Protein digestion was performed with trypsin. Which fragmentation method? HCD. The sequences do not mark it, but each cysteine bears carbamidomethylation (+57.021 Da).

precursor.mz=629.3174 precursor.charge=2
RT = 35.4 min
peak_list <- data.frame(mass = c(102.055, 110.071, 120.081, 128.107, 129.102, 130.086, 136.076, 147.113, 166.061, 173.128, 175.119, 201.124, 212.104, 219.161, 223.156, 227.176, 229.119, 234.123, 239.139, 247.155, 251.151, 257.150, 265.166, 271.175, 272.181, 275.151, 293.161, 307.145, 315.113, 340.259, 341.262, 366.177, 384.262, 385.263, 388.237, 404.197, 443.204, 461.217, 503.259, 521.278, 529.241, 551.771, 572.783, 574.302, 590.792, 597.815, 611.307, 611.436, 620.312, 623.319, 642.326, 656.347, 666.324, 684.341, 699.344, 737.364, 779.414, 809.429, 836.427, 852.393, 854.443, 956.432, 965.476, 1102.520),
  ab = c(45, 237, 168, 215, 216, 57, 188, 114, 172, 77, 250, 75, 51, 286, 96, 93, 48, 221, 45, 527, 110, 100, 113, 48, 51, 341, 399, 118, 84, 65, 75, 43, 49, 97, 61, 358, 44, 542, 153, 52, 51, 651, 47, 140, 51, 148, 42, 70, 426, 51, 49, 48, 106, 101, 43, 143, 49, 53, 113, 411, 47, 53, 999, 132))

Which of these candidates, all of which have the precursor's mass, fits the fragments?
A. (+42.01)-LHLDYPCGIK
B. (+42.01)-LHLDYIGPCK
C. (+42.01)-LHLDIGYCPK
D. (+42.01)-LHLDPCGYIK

Choose B, (+42.01)-LHLDYIGPCK. Matched b and y ion counts: 10 for A, 13 for B, 10 for C and 8 for D.

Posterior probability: 0.99
Interpreted peaks:
- 110.071: H immonium
- 128.107: a1
- 129.102: y1-H2O
- 130.086: y1-NH3
- 136.076: Y immonium
- 147.113: y1
- 201.124: internal LD-CO
- 223.156: internal HL-CO
- 229.119: internal LD
- 251.151: internal HL
- 265.166: a2
- 275.151: b2-H2O
- 293.161: b2
- 307.145: y2
- 315.113: internal GPC
- 366.177: internal HLD
- 388.237: b3-H2O
- 404.197: y3
- 443.204: y4-H2O
- 461.217: y4
- 503.259: b4-H2O
- 521.278: b4
- 529.241: internal HLDY
- 551.771: y9++
- 574.302: y5
- 620.312: prec-H2O++
- 666.324: b5-H2O
- 684.341: b5
- 737.364: y6
- 779.414: b6-H2O
- 836.427: b7-H2O
- 852.393: y7
- 854.443: b7
- 965.476: y8